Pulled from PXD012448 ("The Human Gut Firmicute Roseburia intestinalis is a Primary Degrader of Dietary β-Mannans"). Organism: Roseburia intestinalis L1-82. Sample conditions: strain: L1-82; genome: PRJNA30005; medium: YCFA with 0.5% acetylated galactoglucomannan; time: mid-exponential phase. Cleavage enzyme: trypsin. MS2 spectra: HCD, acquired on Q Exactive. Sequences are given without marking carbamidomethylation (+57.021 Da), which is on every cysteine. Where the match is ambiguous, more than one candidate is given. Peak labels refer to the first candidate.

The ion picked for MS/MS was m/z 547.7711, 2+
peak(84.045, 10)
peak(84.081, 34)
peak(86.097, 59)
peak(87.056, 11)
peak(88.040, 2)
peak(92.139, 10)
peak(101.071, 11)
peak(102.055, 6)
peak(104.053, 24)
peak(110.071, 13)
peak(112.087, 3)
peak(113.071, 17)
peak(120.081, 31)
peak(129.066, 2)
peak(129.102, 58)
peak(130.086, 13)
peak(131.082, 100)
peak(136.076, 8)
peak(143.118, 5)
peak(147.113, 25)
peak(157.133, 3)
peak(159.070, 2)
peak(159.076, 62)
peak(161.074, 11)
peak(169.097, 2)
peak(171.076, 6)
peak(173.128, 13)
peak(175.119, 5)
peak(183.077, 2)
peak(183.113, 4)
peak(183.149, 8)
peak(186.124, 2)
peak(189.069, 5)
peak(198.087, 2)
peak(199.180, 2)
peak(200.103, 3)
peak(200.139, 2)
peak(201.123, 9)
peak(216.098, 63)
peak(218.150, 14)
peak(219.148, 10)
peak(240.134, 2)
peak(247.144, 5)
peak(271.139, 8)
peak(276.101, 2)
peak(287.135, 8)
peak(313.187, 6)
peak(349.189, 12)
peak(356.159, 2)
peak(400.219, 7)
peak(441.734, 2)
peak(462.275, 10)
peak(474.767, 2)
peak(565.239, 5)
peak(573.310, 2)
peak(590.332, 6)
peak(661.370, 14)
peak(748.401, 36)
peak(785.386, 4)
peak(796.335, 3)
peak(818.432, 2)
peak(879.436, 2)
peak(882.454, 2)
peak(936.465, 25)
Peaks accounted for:
| m/z | ion |
|---|---|
| 147.11 | y1 +K |
| 218.15 | y2 +A |
| 349.19 | y3 +M |
| 462.28 | y4 +L |
| 590.33 | y5 +Q |
| 661.37 | y6 +A |
| 748.40 | y7 +S |
| 879.44 | y8 +M |
| 936.47 | y9 +G |
| 159.08 | b2 +SA |
| 216.10 | b3 +G |
| 129.10 | y1-H2O |
| 130.09 | y1-NH3 |
| 200.14 | y2-H2O |
| 201.12 | y2-NH3 |
| 573.31 | y5-NH3 |
| 198.09 | b3-H2O |
| 131.08 | a2 |
| 129.07 | internal AG |
| 161.07 | internal GM-CO |
| 189.07 | internal GM |
| 200.10 | internal AQ |
| 276.10 | internal GMS |
| 287.14 | internal SAQ |
| 313.19 | internal AQL |
| 400.22 | internal SAQL |
| 84.05 | immonium Q-NH3 |
| 84.08 | immonium K-NH3 |
| 86.10 | immonium L/I |
| 101.07 | immonium Q |
| 104.05 | immonium M |
Peptide: SAGMSAQLMAK
Reliability: confident
Chemical formula: C44H79N13O15S2 | Calculated mass: 1093.5260 Da | Precursor error: +1.5 ppm | Bond coverage: 9 of 10 | Source protein: Large ribosomal subunit protein uL2 (rplB, A0AAQ2UFK4) | Residues: 158-168 | Organism: Roseburia intestinalis | Residues the ladder does not order: S1-A2